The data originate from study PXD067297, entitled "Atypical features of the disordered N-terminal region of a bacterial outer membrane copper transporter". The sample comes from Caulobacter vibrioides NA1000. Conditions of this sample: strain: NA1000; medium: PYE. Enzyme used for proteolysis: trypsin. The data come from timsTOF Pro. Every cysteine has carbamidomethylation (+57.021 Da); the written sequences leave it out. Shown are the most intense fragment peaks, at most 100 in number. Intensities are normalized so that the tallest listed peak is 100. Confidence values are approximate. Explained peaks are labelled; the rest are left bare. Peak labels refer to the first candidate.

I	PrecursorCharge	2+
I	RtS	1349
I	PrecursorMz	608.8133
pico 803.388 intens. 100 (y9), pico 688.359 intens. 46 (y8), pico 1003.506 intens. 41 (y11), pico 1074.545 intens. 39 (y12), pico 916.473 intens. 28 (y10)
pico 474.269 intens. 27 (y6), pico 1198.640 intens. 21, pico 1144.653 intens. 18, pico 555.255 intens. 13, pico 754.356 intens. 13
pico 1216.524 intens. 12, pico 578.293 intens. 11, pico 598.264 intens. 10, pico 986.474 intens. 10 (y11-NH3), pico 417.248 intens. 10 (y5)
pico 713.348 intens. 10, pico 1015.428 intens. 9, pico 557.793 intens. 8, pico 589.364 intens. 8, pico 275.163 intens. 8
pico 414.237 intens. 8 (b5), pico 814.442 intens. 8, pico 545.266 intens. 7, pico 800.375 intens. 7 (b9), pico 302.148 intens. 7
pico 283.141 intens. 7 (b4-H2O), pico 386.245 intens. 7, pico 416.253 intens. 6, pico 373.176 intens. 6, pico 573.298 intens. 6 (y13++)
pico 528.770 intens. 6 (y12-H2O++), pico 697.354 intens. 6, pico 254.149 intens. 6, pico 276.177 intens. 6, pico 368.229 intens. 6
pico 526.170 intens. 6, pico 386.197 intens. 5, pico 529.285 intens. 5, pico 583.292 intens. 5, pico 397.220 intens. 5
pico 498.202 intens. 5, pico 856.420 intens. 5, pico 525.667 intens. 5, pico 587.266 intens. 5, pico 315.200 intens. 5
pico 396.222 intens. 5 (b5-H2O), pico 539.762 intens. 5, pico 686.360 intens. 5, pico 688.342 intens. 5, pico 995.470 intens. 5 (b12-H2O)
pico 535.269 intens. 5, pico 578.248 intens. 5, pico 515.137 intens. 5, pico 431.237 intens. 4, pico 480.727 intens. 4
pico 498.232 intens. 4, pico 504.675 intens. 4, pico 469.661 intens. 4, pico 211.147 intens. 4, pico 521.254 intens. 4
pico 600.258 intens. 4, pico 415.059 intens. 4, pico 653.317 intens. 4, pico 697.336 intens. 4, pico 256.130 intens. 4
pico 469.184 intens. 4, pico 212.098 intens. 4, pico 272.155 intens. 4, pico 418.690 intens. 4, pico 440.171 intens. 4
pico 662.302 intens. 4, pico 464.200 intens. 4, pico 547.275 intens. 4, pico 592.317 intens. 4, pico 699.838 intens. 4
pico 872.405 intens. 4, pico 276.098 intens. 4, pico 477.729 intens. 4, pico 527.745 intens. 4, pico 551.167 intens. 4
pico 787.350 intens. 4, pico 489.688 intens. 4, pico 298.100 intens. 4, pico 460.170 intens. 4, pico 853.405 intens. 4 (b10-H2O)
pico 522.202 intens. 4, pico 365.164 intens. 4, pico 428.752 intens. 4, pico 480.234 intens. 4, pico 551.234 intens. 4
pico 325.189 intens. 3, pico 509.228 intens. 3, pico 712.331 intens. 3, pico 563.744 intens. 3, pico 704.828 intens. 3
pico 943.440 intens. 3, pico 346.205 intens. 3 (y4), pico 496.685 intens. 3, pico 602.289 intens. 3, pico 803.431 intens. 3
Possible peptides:
  AAASLDDVGAAAGK (99%)
Elemental formula: C50H85N15O20
Theoretical neutral mass: 1215.6095 Da
Precursor mass error: +2.1 ppm
Share of listed intensity explained: 43%
Bonds covered: 9 of 13
Organism: Caulobacter vibrioides
Neutral mass: 1215.612 Da
Cleavage: one end was not made by the enzyme
Order not shown by the fragments: D7-V8, A11-K14